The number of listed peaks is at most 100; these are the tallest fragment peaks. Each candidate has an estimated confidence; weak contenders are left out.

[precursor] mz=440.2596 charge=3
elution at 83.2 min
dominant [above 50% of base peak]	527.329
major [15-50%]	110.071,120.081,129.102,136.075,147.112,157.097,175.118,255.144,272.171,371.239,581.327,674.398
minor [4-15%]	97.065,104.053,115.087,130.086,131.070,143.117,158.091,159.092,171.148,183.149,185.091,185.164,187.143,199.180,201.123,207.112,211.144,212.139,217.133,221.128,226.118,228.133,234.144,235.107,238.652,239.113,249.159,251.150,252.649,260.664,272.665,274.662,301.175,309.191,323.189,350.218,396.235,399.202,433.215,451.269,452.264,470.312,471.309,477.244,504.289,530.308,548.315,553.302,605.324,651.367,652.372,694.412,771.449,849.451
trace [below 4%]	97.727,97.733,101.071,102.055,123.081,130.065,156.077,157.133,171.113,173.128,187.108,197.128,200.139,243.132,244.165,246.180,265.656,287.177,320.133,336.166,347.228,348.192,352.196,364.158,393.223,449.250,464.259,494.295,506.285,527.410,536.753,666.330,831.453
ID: VLHTPPFGVVPR [almost certain, 99%]
Formula: C63H99N17O14
Monoisotopic mass: 1317.7557 Da
Precursor error: +0.9 ppm
Bonds covered: 9 of 11
Measured neutral mass: 1317.757 Da
Annotated peaks: 110.07 imm. H, 120.08 imm. F, 129.10 internal GV-CO, 157.10 internal GV, 158.09 y(1)-NH3, 175.12 y(1), 185.16 a(2), 197.13 internal VP, 217.13 b(4)-H2O++, 239.11 internal HT, 251.15 internal LH, 255.14 y(2)-NH3, 265.66 b(5)-H2O++, 272.17 y(2), 274.66 b(5)++, 323.19 b(6)++, 336.17 internal HTP, 350.22 b(3), 352.20 internal LHT, 371.24 y(3), 399.20 internal PPFG, 433.22 internal HTPP, 449.25 internal LHTP, 451.27 b(4), 470.31 y(4), 527.33 y(5), 530.31 b(5)-H2O, 548.32 b(5), 674.40 y(6), 771.45 y(7), 831.45 b(8)-H2O

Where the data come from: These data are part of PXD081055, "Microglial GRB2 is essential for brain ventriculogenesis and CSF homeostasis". Species of origin: Mus musculus. Experimental condition: material: whole brain; genotype: wild type (Grb2 fl/fl control). Peptides were produced with trypsin as the protease. The mass spectrometer used was Q Exactive Plus, with HCD as the fragmentation method.